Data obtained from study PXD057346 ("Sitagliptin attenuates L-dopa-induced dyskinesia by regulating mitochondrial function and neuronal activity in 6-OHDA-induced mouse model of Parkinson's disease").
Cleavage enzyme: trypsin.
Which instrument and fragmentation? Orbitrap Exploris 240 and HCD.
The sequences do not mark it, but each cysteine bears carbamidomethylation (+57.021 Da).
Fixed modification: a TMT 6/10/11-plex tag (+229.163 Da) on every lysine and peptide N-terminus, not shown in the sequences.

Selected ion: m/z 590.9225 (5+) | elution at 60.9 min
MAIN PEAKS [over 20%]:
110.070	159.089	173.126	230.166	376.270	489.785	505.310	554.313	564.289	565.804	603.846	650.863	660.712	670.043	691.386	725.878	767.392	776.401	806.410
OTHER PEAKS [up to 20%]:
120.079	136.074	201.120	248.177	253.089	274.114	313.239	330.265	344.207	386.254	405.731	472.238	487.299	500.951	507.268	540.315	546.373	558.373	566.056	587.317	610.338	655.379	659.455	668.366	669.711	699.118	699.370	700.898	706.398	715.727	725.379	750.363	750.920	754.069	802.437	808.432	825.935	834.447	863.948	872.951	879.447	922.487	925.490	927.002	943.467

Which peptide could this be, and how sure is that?
NYGWKVEDTVKHDWEK (99%)

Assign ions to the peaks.
- 110.070: H immonium
- 136.074: Y immonium
- 159.089: W immonium
- 173.126: internal TV-CO
- 201.120: internal TV
- 230.166: cleaved tag
- 253.089: internal HD
- 344.207: b_1
- 376.270: y_1
- 472.238: y_5 2+
- 487.299: y_2-H2O
- 500.951: y_8 3+
- 505.310: y_2
- 507.268: b_2
- 554.313: b_5 2+
- 558.373: internal TVK
- 564.289: b_3
- 587.317: prec-H2O 5+
- 603.846: b_6 2+
- 610.338: internal KHD
- 650.863: y_6 2+
- 668.366: b_7 2+
- 670.043: b_11 3+
- 691.386: y_3
- 715.727: b_12 3+
- 725.878: b_8 2+
- 750.363: b_4
- 750.920: y_8 2+
- 754.069: b_13 3+
- 767.392: b_9-H2O 2+
- 776.401: b_9 2+
- 806.410: y_4
- 808.432: y_9 2+
- 825.935: b_10 2+
- 863.948: y_10-H2O 2+
- 872.951: y_10 2+
- 922.487: y_11 2+
- 943.467: y_5

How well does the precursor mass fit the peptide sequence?
Against the calculated m/z of 590.9305, the error is -13.5 ppm.